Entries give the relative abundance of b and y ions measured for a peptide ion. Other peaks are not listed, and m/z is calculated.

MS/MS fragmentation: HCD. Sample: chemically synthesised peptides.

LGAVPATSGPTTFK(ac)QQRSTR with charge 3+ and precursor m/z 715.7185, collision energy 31
-----
171.113 : 6 = b2
242.150 : 17 = b3
341.218 : 2 = b4
696.373 : 2 = y11(2+)
724.884 : 4 = y12(2+)
768.400 : 6 = y13(2+)
818.924 : 11 = y14(2+)
854.442 : 8 = y15(2+)
902.969 : 100 = y16(2+)
952.510 : 2 = b11
1016.532 : 2 = y19(2+)
-----

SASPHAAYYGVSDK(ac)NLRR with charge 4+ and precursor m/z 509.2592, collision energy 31
-----
159.076 : 25 = b2
175.119 : 7 = y1
246.108 : 3 = b3
364.730 : 24 = y5(2+)
393.182 : 4 = b8(2+)
422.243 : 3 = y6(2+)
465.759 : 45 = y7(2+)
480.220 : 1 = b5
515.294 : 17 = y8(2+)
543.804 : 100 = y9(2+)
551.257 : 3 = b6
564.625 : 82 = y14(3+)
596.976 : 18 = y15(3+)
620.639 : 4 = b17(3+)
622.294 : 9 = b7
625.336 : 45 = y10(2+)
625.987 : 12 = y16(3+)
649.666 : 4 = y17(3+)
706.868 : 26 = y11(2+)
728.453 : 2 = y5
742.386 : 46 = y12(2+)
777.905 : 60 = y13(2+)
785.358 : 13 = b8
846.434 : 22 = y14(2+)
894.961 : 1 = y15(2+)
930.512 : 1 = y7
1005.442 : 4 = b10
-----

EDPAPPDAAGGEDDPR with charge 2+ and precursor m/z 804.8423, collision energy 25
-----
245.077 : 2 = b2
272.172 : 41 = y2
342.130 : 4 = b3
413.167 : 12 = b4
510.219 : 3 = b5
598.763 : 100 = y12(2+)
682.807 : 32 = y14(2+)
740.321 : 1 = y15(2+)
745.311 : 5 = y7
793.336 : 1 = b8
816.348 : 4 = y8
864.373 : 2 = b9
887.385 : 3 = y9
1099.465 : 7 = y11
1196.518 : 27 = y12
1267.555 : 1 = y13
1337.513 : 4 = b14
-----

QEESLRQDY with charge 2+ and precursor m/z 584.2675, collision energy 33
-----
182.081 : 35 = y1
258.108 : 12 = b2
297.108 : 12 = y2
387.151 : 4 = b3
391.196 : 1 = y6(2+)
425.167 : 3 = y3
436.217 : 3 = b7(2+)
493.731 : 54 = b8(2+)
581.268 : 58 = y4
694.352 : 36 = y5
743.368 : 6 = b6
781.384 : 88 = y6
871.427 : 2 = b7
910.427 : 100 = y7
986.454 : 4 = b8
1039.469 : 22 = y8
-----

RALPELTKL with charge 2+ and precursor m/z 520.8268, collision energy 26
-----
132.102 : 10 = y1
260.197 : 31 = y2
340.708 : 2 = b6(2+)
341.230 : 8 = b3
361.245 : 13 = y3
391.232 : 5 = b7(2+)
455.279 : 6 = b8(2+)
474.329 : 5 = y4
567.325 : 21 = b5
680.409 : 51 = b6
700.424 : 4 = y6
781.457 : 100 = b7
-----